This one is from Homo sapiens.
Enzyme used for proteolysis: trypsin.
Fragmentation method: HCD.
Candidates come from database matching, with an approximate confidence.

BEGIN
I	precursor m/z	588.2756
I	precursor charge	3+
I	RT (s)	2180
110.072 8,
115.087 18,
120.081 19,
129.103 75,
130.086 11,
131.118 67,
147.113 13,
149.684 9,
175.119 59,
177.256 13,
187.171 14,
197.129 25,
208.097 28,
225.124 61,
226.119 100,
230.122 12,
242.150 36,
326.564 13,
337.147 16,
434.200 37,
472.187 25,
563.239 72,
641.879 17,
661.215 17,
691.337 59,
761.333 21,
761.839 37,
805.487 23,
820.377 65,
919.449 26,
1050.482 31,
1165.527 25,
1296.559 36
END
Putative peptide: IQPQMDMVEKESGDR (firm)
Formula: C71H119N21O27S2 | Matched intensity: 63% | Protein: Ketosamine-3-kinase (FN3KRP, Q9HA64) | Precursor neutral mass: 1761.805 Da | Residues whose order the peaks leave open: I1-Q2, P3-Q4, S12-D14
Annotation: 175.119 = y1 +R; 434.200 = y4 +SGD; 563.239 = y5 +E; 691.337 = y6 +K; 820.377 = y7 +E; 919.449 = y8 +V; 1050.482 = y9 +M; 1165.527 = y10 +D; 1296.559 = y11 +M; 761.333 = y13++ +PQ; 242.150 = b2 +IQ; 225.124 = b2-NH3; 226.119 = internal-QP; 472.187 = internal-PQMD; 761.839 = y13++ iso1